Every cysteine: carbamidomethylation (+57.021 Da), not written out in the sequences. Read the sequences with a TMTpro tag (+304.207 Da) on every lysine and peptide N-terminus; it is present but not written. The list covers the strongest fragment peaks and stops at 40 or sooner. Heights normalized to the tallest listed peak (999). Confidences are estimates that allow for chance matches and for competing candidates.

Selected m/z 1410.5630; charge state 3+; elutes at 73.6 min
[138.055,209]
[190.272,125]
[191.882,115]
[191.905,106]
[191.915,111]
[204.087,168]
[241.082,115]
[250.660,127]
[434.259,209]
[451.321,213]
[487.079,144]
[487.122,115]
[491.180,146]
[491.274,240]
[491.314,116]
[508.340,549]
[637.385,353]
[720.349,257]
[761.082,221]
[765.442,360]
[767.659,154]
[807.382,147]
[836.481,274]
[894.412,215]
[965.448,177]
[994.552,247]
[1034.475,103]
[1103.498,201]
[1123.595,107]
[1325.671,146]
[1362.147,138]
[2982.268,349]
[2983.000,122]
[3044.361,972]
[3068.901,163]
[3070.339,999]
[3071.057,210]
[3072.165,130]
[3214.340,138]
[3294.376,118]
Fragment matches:
y1 +K	451.321
y2 +G	508.340
y3 +E	637.385
y4 +Q	765.442
y5 +A	836.481
y7 +GT	994.552
y8 +E	1123.595
b1 +E	434.259
b2 +G	491.274
b5 +GGD	720.349
b6 +S	807.382
b7 +S	894.412
b8 +A	965.448
y2-NH3	491.314
b9-H3PO4	1034.475
Peptide matches:
- EGGGDSSAS[Phospho]S[Phospho]PTEEEQEQGEMSACSDEGTAQEGK (confidence 0.35)
- EGGGDSSASS[Phospho]PTEEEQEQGEMS[Phospho]ACSDEGTAQEGK (confidence 0.25)
- EGGGDSSASS[Phospho]PT[Phospho]EEEQEQGEMSACSDEGTAQEGK (confidence 0.10)
- EGGGDSSAS[Phospho]SPTEEEQEQGEMS[Phospho]ACSDEGTAQEGK (confidence 0.05)
Localization is not certain.
Observed mass: 4228.667 Da

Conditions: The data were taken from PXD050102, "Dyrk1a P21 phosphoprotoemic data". The sample was taken from Mus musculus. Digest: trypsin. MS/MS on Orbitrap Fusion, fragmentation by HCD.